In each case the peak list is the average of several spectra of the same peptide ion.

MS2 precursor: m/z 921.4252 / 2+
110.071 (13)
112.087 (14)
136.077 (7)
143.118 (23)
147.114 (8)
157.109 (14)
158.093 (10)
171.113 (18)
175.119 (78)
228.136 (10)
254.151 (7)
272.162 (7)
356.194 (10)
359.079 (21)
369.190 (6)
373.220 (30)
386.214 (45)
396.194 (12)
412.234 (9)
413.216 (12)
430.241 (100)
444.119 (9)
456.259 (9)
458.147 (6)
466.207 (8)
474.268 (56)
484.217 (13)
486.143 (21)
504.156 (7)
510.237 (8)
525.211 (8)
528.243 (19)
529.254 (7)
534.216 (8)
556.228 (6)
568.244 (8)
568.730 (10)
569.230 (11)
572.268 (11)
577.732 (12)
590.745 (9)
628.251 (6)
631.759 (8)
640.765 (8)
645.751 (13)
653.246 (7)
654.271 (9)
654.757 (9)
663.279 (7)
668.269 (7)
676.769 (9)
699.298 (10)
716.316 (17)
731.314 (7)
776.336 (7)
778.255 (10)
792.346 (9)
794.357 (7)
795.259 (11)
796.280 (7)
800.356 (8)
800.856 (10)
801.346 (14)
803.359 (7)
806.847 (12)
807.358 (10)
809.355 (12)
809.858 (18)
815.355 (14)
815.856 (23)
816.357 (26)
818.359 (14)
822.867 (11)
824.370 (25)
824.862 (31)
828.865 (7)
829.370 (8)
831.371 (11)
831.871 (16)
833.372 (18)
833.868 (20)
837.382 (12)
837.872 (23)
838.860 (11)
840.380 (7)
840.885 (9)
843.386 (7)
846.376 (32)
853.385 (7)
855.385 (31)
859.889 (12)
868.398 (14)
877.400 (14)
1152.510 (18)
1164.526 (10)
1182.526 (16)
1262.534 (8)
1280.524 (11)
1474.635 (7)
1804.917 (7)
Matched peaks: y1 = 175.119, y3 = 373.220, y4 = 474.268, b2 = 171.113, b3 = 272.162, y1-H2O = 157.109, y1-NH3 = 158.093, y3-NH3 = 356.194, y4-H2O = 456.259, y11-H2O++ = 663.279, b3-H2O = 254.151, a2 = 143.118, imm H = 110.071, imm R-NH3 = 112.087, imm Y = 136.077
Top candidate: GITINTSHVEYDTPTR and a potassium ion in place of a proton (+37.956 Da), position not fixed by the fragments
Match confidence: strong

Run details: Source organism: Escherichia coli. The experiment used HCD for fragmentation.